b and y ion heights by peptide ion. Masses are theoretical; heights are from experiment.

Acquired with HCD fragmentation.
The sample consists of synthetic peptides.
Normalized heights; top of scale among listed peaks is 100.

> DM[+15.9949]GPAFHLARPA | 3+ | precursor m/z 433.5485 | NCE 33
pic 527.330 / 100.00 "y(5)+"
pic 518.788 / 83.01 "y(10)++"
pic 414.246 / 76.71 "y(4)+"
pic 490.277 / 64.89 "y(9)++"
pic 664.389 / 56.49 "y(6)+"
pic 332.698 / 53.52 "y(6)++"
pic 406.232 / 35.74 "y(7)++"
pic 187.108 / 22.28 "y(2)+"
pic 263.070 / 19.10 "b(2)+"
pic 811.457 / 17.74 "y(7)+"
pic 441.751 / 15.72 "y(8)++"
pic 343.209 / 14.76 "y(3)+"
pic 882.494 / 13.12 "y(8)+"
pic 320.091 / 3.38 "b(3)+"
pic 264.169 / 1.99 "y(5)++"
pic 488.181 / 1.56 "b(5)+"
pic 592.306 / 1.06 "y(11)++"
pic 635.249 / 0.77 "b(6)+"

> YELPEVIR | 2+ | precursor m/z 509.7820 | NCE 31
pic 613.367 / 100.00 "y(5)+"
pic 293.113 / 73.93 "b(2)+"
pic 726.451 / 42.14 "y(6)+"
pic 307.187 / 25.83 "y(5)++"
pic 855.493 / 10.59 "y(7)+"
pic 516.314 / 6.46 "y(4)+"
pic 387.271 / 6.26 "y(3)+"
pic 363.729 / 5.55 "y(6)++"
pic 175.119 / 4.93 "y(1)+"
pic 406.197 / 2.48 "b(3)+"
pic 288.203 / 1.55 "y(2)+"
pic 503.250 / 0.12 "b(4)+"

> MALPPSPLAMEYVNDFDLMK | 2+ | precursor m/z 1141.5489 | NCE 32
pic 983.968 / 100.00 "y(17)++"
pic 203.085 / 19.40 "b(2)+"
pic 278.153 / 12.27 "y(2)+"
pic 1685.791 / 11.41 "y(14)+"
pic 653.333 / 11.00 "y(5)+"
pic 882.403 / 9.12 "y(7)+"
pic 391.237 / 8.95 "y(3)+"
pic 147.113 / 8.73 "y(1)+"
pic 1475.655 / 7.81 "y(12)+"
pic 1144.534 / 7.81 "y(9)+"
pic 1404.617 / 7.79 "y(11)+"
pic 316.169 / 7.32 "b(3)+"
pic 1869.876 / 6.84 "y(16)+"
pic 694.359 / 6.79 "b(7)+"
pic 1273.577 / 6.30 "y(10)+"
pic 506.264 / 5.62 "y(4)+"
pic 981.471 / 5.29 "y(8)+"
pic 843.399 / 5.26 "y(14)++"
pic 935.442 / 4.05 "y(16)++"
pic 413.222 / 3.77 "b(4)+"
pic 597.307 / 3.41 "b(6)+"
pic 1966.929 / 3.37 "y(17)+"
pic 768.360 / 3.25 "y(6)+"
pic 1772.823 / 3.18 "y(15)+"
pic 1588.739 / 1.51 "y(13)+"
pic 886.915 / 1.46 "y(15)++"
pic 807.443 / 0.83 "b(8)+"

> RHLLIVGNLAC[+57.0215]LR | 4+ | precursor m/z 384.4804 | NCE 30
pic 448.234 / 100.00 "y(3)+"
pic 633.419 / 55.52 "b(5)+"
pic 519.271 / 51.07 "y(4)+"
pic 520.335 / 43.97 "b(4)+"
pic 789.509 / 32.81 "b(7)+"
pic 175.119 / 26.37 "y(1)+"
pic 317.213 / 21.64 "b(5)++"
pic 903.552 / 20.90 "b(8)+"
pic 288.203 / 16.55 "y(2)+"
pic 452.280 / 12.72 "b(8)++"
pic 260.671 / 11.85 "b(4)++"
pic 395.258 / 11.80 "b(7)++"
pic 407.251 / 11.62 "b(3)+"
pic 366.748 / 9.98 "b(6)++"
pic 508.822 / 9.04 "b(9)++"
pic 732.488 / 6.87 "b(6)+"
pic 632.355 / 5.60 "y(5)+"
pic 294.167 / 4.53 "b(2)+"
pic 204.129 / 2.24 "b(3)++"
pic 224.620 / 1.56 "y(3)++"

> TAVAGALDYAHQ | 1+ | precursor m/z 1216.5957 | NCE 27
pic 1070.526 / 100.00 "b(11)+"
pic 284.135 / 72.95 "y(2)+"
pic 518.236 / 62.30 "y(4)+"
pic 633.263 / 42.24 "y(5)+"
pic 933.468 / 37.16 "b(10)+"
pic 874.405 / 34.69 "y(8)+"
pic 355.172 / 31.40 "y(3)+"
pic 945.442 / 30.03 "y(9)+"
pic 862.430 / 27.49 "b(9)+"
pic 746.347 / 24.44 "y(6)+"
pic 699.367 / 22.74 "b(8)+"
pic 471.256 / 17.31 "b(6)+"
pic 1044.511 / 16.88 "y(10)+"
pic 817.384 / 13.29 "y(7)+"
pic 584.340 / 10.06 "b(7)+"
pic 147.076 / 3.77 "y(1)+"
pic 343.198 / 3.76 "b(4)+"
pic 400.219 / 3.45 "b(5)+"
pic 272.160 / 3.41 "b(3)+"
pic 1115.548 / 2.74 "y(11)+"
pic 173.092 / 0.89 "b(2)+"

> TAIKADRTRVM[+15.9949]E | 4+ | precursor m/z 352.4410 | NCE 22
pic 435.903 / 100.00 "y(11)+++"
pic 561.290 / 45.83 "y(9)++"
pic 412.224 / 36.13 "y(10)+++"
pic 497.243 / 23.55 "y(8)++"
pic 420.568 / 14.49 "b(11)+++"
pic 173.092 / 4.39 "b(2)+"
pic 374.529 / 3.86 "y(9)+++"
pic 148.060 / 3.23 "y(1)+"
pic 617.832 / 2.91 "y(10)++"
pic 404.211 / 2.26 "y(6)++"

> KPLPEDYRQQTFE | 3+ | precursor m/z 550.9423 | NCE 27
pic 678.849 / 100.00 "b(11)++"
pic 752.383 / 70.61 "b(12)++"
pic 148.060 / 54.35 "y(1)+"
pic 628.325 / 43.14 "b(10)++"
pic 295.129 / 26.10 "y(2)+"
pic 680.361 / 12.60 "b(6)+"
pic 339.239 / 9.87 "b(3)+"
pic 564.296 / 8.49 "b(9)++"
pic 226.155 / 4.94 "b(2)+"
pic 500.267 / 4.00 "b(8)++"
pic 396.177 / 1.94 "y(3)+"
pic 565.334 / 1.71 "b(5)+"
pic 761.862 / 1.51 "y(12)++"
pic 436.292 / 1.36 "b(4)+"
pic 283.171 / 1.07 "b(5)++"
pic 340.684 / 1.05 "b(6)++"
pic 524.235 / 1.03 "y(4)+"

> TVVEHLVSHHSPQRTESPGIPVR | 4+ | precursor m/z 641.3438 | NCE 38
pic 712.386 / 100.00 "y(13)++"
pic 201.123 / 73.10 "b(2)+"
pic 668.870 / 63.67 "y(12)++"
pic 942.495 / 49.15 "y(17)++"
pic 892.961 / 45.85 "y(16)++"
pic 780.916 / 42.55 "y(14)++"
pic 175.119 / 33.57 "y(1)+"
pic 712.047 / 28.76 "y(19)+++"
pic 371.240 / 21.50 "y(3)+"
pic 999.037 / 21.44 "y(18)++"
pic 788.084 / 17.80 "y(21)+++"
pic 849.445 / 15.64 "y(15)++"
pic 725.430 / 14.53 "y(7)+"
pic 666.361 / 13.57 "y(18)+++"
pic 638.398 / 13.09 "y(6)+"
pic 520.946 / 11.23 "y(14)+++"
pic 566.293 / 10.24 "b(5)+"
pic 755.061 / 9.28 "y(20)+++"
pic 300.192 / 8.37 "b(3)+"
pic 679.377 / 7.95 "b(6)+"
pic 556.315 / 6.92 "y(10)++"
pic 628.666 / 6.42 "y(17)+++"
pic 955.521 / 5.20 "y(9)+"
pic 778.446 / 4.85 "b(7)+"
pic 541.346 / 4.54 "y(5)+"
pic 566.633 / 4.16 "y(15)+++"
pic 319.703 / 3.89 "y(6)++"
pic 595.643 / 3.64 "y(16)+++"
pic 854.473 / 3.39 "y(8)+"
pic 429.234 / 3.23 "b(4)+"
pic 865.478 / 3.18 "b(8)+"
pic 1067.567 / 3.14 "y(19)++"
pic 186.124 / 2.56 "y(3)++"
pic 620.344 / 2.53 "y(11)++"
pic 821.107 / 1.91 "y(22)+++"
pic 570.301 / 1.91 "b(15)+++"
pic 570.301 / 1.91 "b(10)++"
pic 1002.537 / 1.84 "b(9)+"
pic 484.324 / 1.73 "y(4)+"
pic 433.243 / 1.59 "b(8)++"
pic 662.344 / 1.59 "b(12)++"
pic 274.187 / 1.54 "y(2)+"

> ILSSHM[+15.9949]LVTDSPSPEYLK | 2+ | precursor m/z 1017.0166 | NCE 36
pic 649.356 / 100.00 "y(5)+"
pic 147.113 / 53.12 "y(1)+"
pic 920.472 / 43.99 "y(8)+"
pic 260.197 / 42.46 "y(2)+"
pic 538.298 / 41.67 "b(5)+"
pic 1136.547 / 39.18 "y(10)+"
pic 423.260 / 38.70 "y(3)+"
pic 685.334 / 36.38 "b(6)+"
pic 798.418 / 29.47 "b(7)+"
pic 1235.615 / 28.86 "y(11)+"
pic 227.175 / 20.29 "b(2)+"
pic 736.388 / 18.19 "y(6)+"
pic 1035.499 / 17.86 "y(9)+"
pic 897.486 / 17.82 "b(8)+"

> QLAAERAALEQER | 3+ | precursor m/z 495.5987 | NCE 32
pic 622.323 / 100.00 "y(11)++"
pic 586.805 / 36.23 "y(10)++"
pic 551.286 / 17.27 "y(9)++"
pic 561.263 / 12.18 "y(4)+"
pic 678.865 / 11.33 "y(12)++"
pic 486.765 / 10.30 "y(8)++"
pic 432.220 / 9.23 "y(3)+"
pic 175.119 / 8.89 "y(1)+"
pic 674.347 / 7.92 "y(5)+"
pic 745.384 / 3.45 "y(6)+"
pic 816.421 / 3.39 "y(7)+"
pic 242.150 / 2.30 "b(2)+"
pic 304.162 / 1.87 "y(2)+"
pic 313.187 / 0.72 "b(3)+"
pic 337.677 / 0.68 "y(5)++"
pic 655.839 / 0.28 "b(12)++"
pic 216.614 / 0.19 "y(3)++"